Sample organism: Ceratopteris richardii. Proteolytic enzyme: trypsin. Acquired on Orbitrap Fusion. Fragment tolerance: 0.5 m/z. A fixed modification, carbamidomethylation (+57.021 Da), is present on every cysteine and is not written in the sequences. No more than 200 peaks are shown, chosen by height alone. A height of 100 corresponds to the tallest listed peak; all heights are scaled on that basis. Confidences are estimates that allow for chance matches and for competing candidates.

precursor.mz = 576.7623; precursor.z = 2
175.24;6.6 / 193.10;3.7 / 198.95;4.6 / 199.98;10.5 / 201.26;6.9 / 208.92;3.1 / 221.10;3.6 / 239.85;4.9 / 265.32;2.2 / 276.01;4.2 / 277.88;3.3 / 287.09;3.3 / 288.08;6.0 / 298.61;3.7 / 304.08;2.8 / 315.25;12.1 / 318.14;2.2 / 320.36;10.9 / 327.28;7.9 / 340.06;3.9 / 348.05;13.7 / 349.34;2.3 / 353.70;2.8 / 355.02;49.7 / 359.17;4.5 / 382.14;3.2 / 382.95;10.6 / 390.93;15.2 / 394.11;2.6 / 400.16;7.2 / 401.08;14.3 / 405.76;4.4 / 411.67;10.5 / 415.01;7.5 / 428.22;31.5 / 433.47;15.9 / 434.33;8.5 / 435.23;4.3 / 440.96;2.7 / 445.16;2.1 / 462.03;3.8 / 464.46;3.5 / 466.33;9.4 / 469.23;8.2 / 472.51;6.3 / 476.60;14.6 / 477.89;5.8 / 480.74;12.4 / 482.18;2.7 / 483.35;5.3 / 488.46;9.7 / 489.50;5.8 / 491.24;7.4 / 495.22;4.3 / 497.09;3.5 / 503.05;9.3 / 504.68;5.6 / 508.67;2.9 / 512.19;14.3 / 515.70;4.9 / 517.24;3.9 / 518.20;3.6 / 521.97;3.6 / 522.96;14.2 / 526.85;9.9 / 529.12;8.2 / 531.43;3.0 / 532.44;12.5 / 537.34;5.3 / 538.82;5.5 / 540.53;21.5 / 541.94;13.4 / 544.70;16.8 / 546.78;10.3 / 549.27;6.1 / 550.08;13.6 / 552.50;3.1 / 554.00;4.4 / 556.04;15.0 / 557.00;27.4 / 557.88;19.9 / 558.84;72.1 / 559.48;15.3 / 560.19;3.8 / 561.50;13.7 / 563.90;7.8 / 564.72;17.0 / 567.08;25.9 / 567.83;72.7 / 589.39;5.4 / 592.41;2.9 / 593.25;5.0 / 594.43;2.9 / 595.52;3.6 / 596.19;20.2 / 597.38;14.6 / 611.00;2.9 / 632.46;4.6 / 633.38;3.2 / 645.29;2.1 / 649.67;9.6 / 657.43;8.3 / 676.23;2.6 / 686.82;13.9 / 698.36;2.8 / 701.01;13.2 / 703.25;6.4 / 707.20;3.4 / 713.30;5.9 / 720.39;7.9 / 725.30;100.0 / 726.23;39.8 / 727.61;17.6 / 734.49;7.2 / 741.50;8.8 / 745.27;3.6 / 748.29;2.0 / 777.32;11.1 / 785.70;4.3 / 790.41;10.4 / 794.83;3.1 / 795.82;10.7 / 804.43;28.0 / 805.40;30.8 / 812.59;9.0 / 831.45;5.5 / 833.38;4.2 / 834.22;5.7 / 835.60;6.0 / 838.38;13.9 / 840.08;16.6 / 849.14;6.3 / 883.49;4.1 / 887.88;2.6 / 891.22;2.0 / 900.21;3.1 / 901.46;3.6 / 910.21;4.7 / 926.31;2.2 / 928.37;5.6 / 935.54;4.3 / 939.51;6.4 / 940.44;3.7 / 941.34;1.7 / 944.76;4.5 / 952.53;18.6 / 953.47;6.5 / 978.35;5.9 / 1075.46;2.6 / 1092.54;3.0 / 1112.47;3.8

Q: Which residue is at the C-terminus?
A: R (arginine).

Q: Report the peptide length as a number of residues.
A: 9 residues.

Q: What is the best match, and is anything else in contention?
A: AENIEYEER (confidence 0.99)

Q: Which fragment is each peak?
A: [(175.24, "y1+"), (304.08, "y2+"), (315.25, "b3+"), (428.22, "b4+"), (567.83, "prec-H2O++"), (596.19, "y4+"), (703.25, "b6-NH3+"), (720.39, "b6+"), (725.30, "y5+"), (726.23, "y5+ iso1"), (838.38, "y6+"), (952.53, "y7+"), (953.47, "y7+ iso1"), (978.35, "b8+")]

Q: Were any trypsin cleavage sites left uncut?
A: None.

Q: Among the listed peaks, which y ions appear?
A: y1, y2, y4, y5, y6 and y7.